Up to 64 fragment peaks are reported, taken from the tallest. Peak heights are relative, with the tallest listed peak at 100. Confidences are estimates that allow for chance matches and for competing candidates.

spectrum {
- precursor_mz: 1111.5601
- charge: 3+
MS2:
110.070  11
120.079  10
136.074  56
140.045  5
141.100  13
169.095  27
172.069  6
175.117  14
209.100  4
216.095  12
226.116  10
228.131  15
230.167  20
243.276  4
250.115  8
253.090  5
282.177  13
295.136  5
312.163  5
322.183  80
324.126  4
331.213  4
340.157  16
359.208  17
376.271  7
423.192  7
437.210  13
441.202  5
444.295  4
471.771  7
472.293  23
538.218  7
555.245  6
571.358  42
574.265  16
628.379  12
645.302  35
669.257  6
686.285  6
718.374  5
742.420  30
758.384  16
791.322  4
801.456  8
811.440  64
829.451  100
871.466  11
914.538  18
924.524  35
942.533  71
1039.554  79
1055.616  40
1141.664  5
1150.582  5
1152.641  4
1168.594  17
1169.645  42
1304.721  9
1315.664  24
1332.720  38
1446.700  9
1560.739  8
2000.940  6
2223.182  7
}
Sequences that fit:
* (+229.16)-ELVGNSIINYPAGNTNMFEPALIAHDFR | very high
Chemical formula: C147[13C]4H231N38[15N]O44S; Theoretical neutral mass: 3331.6862 Da; Error: -8.3 ppm; Matched intensity: 89%; Bond coverage: 21 of 27; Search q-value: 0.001; Protein match: Sushi/von Willebrand factor type A/EGF/pentraxin domain-containing 1 (NEMVEDRAFT_v1g199450, A7RMV0); Organism: Nematostella vectensis
Identified fragments: [(829.451, "b(6)"), (322.183, "y(2)"), (1039.554, "y(9)"), (942.533, "b(7)"), (811.440, "b(6)-H2O"), (136.074, "imm Y"), (571.358, "b(3)"), (1055.616, "b(8)"), (1332.720, "b(10)"), (645.302, "y(5)"), (924.524, "b(7)-H2O"), (742.420, "b(5)"), (169.095, "int. PA"), (1315.664, "y(11)"), (472.293, "b(2)"), (230.167, "whole tag"), (914.538, "a(7)"), (1168.594, "y(10)"), (359.208, "b(1)"), (574.265, "y(4)"), (340.157, "int. PAGN"), (758.384, "y(6)"), (228.131, "int. IN"), (175.117, "y(1)"), (282.177, "int. PAL"), (141.100, "int. PA-CO"), (437.210, "y(3)"), (216.095, "int. NT"), (628.379, "b(4)"), (110.070, "imm H"), (871.466, "y(7)"), (226.116, "int. PAG"), (120.079, "imm F"), (1446.700, "y(12)"), (1304.721, "a(10)"), (1560.739, "y(13)"), (801.456, "a(6)"), (555.245, "int. PAGNTN"), (172.069, "int. GN"), (2000.940, "y(18)"), (253.090, "int. HD"), (1150.582, "y(10)-H2O"), (441.202, "int. PAGNT"), (324.126, "int. AHD"), (209.100, "int. AH"), (1152.641, "b(9)-NH3"), (331.213, "a(1)"), (444.295, "a(2)")]

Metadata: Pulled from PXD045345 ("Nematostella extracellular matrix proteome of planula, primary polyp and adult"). The biological material was derived from Nematostella vectensis. Conditions of this sample: material: decellularized mesoglea (extracellular matrix). The digestion used trypsin. The mass spectrometer was Q Exactive.